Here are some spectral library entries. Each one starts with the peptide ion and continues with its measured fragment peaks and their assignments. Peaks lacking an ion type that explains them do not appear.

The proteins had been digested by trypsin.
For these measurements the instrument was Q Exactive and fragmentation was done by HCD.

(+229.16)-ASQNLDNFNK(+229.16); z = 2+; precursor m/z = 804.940
120.081: 6 Imm-F
230.170: 100 whole tag
273.212: 6 a_1
301.207: 12 b_1
360.244: 2 a_2
376.275: 30 y_1
388.239: 6 b_2
473.293: 1 y_2-NH3
488.301: 2 a_3
490.319: 9 y_2
516.297: 6 b_3
630.338: 8 b_4
637.387: 1 y_3
743.422: 2 b_5
751.429: 11 y_4
796.430: 11 parent-NH3 2+
858.452: 11 b_6
866.454: 4 y_5
972.492: 2 b_7
979.542: 2 y_6
1119.556: 2 b_8
P(correct): 99%

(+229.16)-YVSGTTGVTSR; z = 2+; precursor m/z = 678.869
112.088: 11 Imm-R-NH3
136.076: 10 Imm-Y
158.093: 14 y_1-NH3
175.119: 41 y_1
230.171: 100 whole tag
245.125: 14 y_2-NH3
262.152: 2 y_2
346.174: 11 y_3-NH3
365.240: 19 a_1
393.234: 39 b_1
464.310: 3 a_2
492.302: 17 b_2
579.335: 4 b_3
620.338: 3 y_6
669.867: 12 parent-H2O 2+
865.440: 19 y_9
877.460: 2 b_7-H2O
895.474: 19 b_7
964.507: 23 y_10
994.539: 11 b_8
P(correct): 99%

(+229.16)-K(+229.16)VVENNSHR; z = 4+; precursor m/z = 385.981
102.056: 27 Imm-E
110.072: 100 Imm-H
112.087: 13 Imm-R-NH3
156.593: 18 y_2 2+
158.093: 13 y_1-NH3
175.119: 72 y_1
191.104: 6 y_3-H2O 2+
197.104: 4 int. SH-CO
200.109: 12 y_3 2+
225.099: 11 int. SH
230.171: 59 whole tag
294.218: 32 b_1 2+
295.152: 6 y_2-NH3
312.179: 38 y_2
343.752: 73 b_2 2+
381.723: 6 parent-NH3 4+
393.287: 49 b_3 2+
399.211: 32 y_3
457.809: 49 b_4 2+
496.227: 6 y_4-NH3
506.318: 5 b_5-NH3 2+
513.254: 8 y_4
514.830: 35 b_5 2+
563.339: 7 b_6-NH3 2+
571.852: 8 b_6 2+
610.272: 7 y_5-NH3
627.298: 4 y_5
739.317: 5 y_6-NH3
P(correct): 99%

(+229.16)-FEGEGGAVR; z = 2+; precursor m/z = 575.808
102.056: 3 Imm-E
112.087: 10 Imm-R-NH3
120.081: 7 Imm-F
157.109: 4 y_1-H2O
158.093: 24 y_1-NH3
175.119: 100 y_1
186.088: 4 int. GGA
230.171: 63 whole tag
257.161: 20 y_2-NH3
274.188: 5 y_2
328.199: 3 y_3-NH3
349.244: 12 a_1
377.239: 15 b_1
459.269: 35 y_5
478.287: 6 a_2
506.282: 18 b_2
563.304: 8 b_3
566.802: 8 parent-H2O 2+
628.308: 3 y_7-NH3
645.334: 26 y_7
664.352: 6 a_4
692.347: 14 b_4
749.370: 7 b_5
774.375: 15 y_8
778.394: 3 a_6
806.390: 38 b_6
849.433: 17 a_7
877.427: 50 b_7
948.500: 4 a_8
976.497: 14 b_8
P(correct): 99%